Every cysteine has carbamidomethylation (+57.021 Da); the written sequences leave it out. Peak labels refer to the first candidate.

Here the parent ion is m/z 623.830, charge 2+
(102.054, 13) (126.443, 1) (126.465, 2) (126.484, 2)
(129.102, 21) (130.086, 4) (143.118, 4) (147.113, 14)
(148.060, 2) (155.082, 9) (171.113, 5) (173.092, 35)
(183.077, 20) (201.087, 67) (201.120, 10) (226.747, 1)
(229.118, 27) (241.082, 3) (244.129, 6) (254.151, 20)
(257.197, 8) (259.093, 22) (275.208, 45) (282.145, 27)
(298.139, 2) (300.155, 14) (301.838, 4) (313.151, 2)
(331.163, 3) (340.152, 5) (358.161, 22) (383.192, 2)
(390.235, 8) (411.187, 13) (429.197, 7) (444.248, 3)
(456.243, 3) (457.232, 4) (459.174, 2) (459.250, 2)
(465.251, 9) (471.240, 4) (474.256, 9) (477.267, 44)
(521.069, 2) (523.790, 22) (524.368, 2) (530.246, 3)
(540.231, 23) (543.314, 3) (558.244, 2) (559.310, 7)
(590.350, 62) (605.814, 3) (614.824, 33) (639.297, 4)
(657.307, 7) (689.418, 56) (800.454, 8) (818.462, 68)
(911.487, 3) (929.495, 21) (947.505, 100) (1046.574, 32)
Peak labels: 147.113: y1 +K | 275.208: y2 +K | 390.235: y3 +D | 477.267: y4 +S | 590.350: y5 +L | 689.418: y6 +V | 818.462: y7 +E | 947.505: y8 +E | 474.256: y8++ | 1046.574: y9 +V | 523.790: y9++ | 559.310: y10++ +A | 201.087: b2 +EA | 300.155: b3 +V | 429.197: b4 +E | 558.244: b5 +E | 657.307: b6 +V | 129.102: y1-H2O | 130.086: y1-NH3 | 257.197: y2-H2O | 800.454: y7-H2O | 929.495: y8-H2O | 465.251: y8-H2O++ | 183.077: b2-H2O | 282.145: b3-H2O | 411.187: b4-H2O | 540.231: b5-H2O | 639.297: b6-H2O | 102.054: a1 | 173.092: a2 | 530.246: a5 | 614.824: parent-H2O++ | 143.118: AV-CO internal | 171.113: AV internal | 229.118: VE internal | 241.082: EE-H2O internal | 244.129: DK internal | 259.093: EE internal | 313.151: SDK-H2O internal | 331.163: SDK internal | 340.152: VEE-H2O internal | 358.161: VEE internal | 444.248: LSDK internal | 457.232: VEEV internal
What it could be:
  EAVEEVLSDKK	99%
Modified residues: none
Formula: C53H91N13O21
Calculated monoisotopic mass: 1245.6452 Da
Cleavages seen: 10 of 10
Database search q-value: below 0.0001
Precursor neutral mass: 1245.645 Da
Residues the ladder does not order: none

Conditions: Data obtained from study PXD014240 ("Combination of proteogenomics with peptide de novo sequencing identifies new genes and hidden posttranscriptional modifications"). This sample is of Sordaria macrospora origin. Proteogenomics study refining the genome annotation of the model fungus Sordaria macrospora by combining database searches, six-frame translation and de novo peptide sequencing. Wild-type mycelium was grown in different media (BMM, CM, SWG) and for different times (2 to 7 days) to cover developmental and physiological states, including detection of A-to-I RNA editing events. Conditions of this sample: strain: R19027 (wild type); genotype: wild type; genome: PRJNA391581; material: mycelium; time: 7 days; medium: BMM liquid medium; method: trypsin digestion, pH 8. Enzyme used for proteolysis: trypsin.